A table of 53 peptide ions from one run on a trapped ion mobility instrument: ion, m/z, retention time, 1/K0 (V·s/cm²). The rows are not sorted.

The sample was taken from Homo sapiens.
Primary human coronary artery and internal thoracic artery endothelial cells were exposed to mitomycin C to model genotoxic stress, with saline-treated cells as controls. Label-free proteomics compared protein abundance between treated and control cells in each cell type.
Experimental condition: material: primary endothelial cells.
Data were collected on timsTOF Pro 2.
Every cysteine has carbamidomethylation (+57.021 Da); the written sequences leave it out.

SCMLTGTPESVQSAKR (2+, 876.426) RT 15.7 min; 1/K0 = 1.087
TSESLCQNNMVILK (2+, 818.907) RT 31.2 min; 1/K0 = 1.069
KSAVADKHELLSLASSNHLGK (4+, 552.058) RT 21.2 min; 1/K0 = 0.873
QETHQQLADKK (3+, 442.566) RT 5.2 min; 1/K0 = 0.730
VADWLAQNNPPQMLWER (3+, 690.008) RT 52.3 min; 1/K0 = 0.861
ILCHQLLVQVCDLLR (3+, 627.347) RT 28.1 min; 1/K0 = 0.941
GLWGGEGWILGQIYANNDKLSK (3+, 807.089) RT 57.9 min; 1/K0 = 1.063
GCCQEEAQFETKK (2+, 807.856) RT 8.6 min; 1/K0 = 1.086
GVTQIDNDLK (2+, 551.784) RT 17.1 min; 1/K0 = 0.897
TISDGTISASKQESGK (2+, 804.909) RT 9.0 min; 1/K0 = 1.105
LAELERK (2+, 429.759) RT 10.9 min; 1/K0 = 0.798
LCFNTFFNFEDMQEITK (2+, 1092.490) RT 61.1 min; 1/K0 = 1.226
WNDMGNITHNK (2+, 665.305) RT 13.9 min; 1/K0 = 0.973
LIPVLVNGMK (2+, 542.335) RT 41.6 min; 1/K0 = 0.883
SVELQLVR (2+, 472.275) RT 27.7 min; 1/K0 = 0.828
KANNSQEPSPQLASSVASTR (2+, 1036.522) RT 16.1 min; 1/K0 = 1.165
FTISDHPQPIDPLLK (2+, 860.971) RT 41.1 min; 1/K0 = 1.111
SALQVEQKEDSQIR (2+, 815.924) RT 12.7 min; 1/K0 = 1.109
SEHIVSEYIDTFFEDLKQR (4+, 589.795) RT 58.8 min; 1/K0 = 0.849
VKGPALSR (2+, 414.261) RT 7.8 min; 1/K0 = 0.773
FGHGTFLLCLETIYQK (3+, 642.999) RT 53.8 min; 1/K0 = 0.871
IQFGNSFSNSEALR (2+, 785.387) RT 31.9 min; 1/K0 = 1.039
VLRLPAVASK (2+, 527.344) RT 23.0 min; 1/K0 = 0.895
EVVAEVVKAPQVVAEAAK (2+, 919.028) RT 36.2 min; 1/K0 = 1.189
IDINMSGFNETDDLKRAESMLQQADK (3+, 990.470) RT 53.1 min; 1/K0 = 1.098
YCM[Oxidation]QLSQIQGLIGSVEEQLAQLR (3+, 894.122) RT 63.9 min; 1/K0 = 1.142
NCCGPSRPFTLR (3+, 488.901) RT 17.2 min; 1/K0 = 0.782
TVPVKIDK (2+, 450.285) RT 10.8 min; 1/K0 = 0.815
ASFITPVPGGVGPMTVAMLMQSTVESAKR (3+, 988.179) RT 62.1 min; 1/K0 = 1.112
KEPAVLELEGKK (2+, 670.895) RT 15.8 min; 1/K0 = 0.992
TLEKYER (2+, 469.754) RT 6.9 min; 1/K0 = 0.848
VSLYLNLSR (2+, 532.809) RT 37.0 min; 1/K0 = 0.869
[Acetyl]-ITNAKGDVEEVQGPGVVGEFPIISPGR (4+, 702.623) RT 49.0 min; 1/K0 = 0.971
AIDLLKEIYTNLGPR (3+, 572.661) RT 57.2 min; 1/K0 = 0.840
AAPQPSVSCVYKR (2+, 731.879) RT 13.9 min; 1/K0 = 1.015
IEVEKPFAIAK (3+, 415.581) RT 26.2 min; 1/K0 = 0.808
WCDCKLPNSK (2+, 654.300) RT 11.6 min; 1/K0 = 0.916
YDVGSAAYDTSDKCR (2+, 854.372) RT 12.1 min; 1/K0 = 1.119
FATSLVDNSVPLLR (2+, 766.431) RT 50.5 min; 1/K0 = 1.046
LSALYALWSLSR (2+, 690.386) RT 59.8 min; 1/K0 = 0.986
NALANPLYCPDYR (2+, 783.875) RT 32.1 min; 1/K0 = 1.042
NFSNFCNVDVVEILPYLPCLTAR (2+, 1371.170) RT 62.5 min; 1/K0 = 1.364
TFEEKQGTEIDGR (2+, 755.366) RT 10.1 min; 1/K0 = 1.020
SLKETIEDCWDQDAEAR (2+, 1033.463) RT 29.7 min; 1/K0 = 1.157
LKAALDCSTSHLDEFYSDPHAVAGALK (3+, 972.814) RT 36.8 min; 1/K0 = 1.168
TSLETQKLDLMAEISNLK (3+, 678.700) RT 51.7 min; 1/K0 = 0.939
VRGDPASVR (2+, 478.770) RT 6.5 min; 1/K0 = 0.827
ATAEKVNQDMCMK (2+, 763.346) RT 10.0 min; 1/K0 = 1.028
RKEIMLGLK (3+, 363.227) RT 16.0 min; 1/K0 = 0.692
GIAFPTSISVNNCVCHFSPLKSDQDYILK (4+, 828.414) RT 52.2 min; 1/K0 = 1.030
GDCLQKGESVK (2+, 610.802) RT 6.9 min; 1/K0 = 0.915
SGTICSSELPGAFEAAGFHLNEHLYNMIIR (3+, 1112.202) RT 58.7 min; 1/K0 = 1.178
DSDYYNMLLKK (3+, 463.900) RT 30.7 min; 1/K0 = 0.750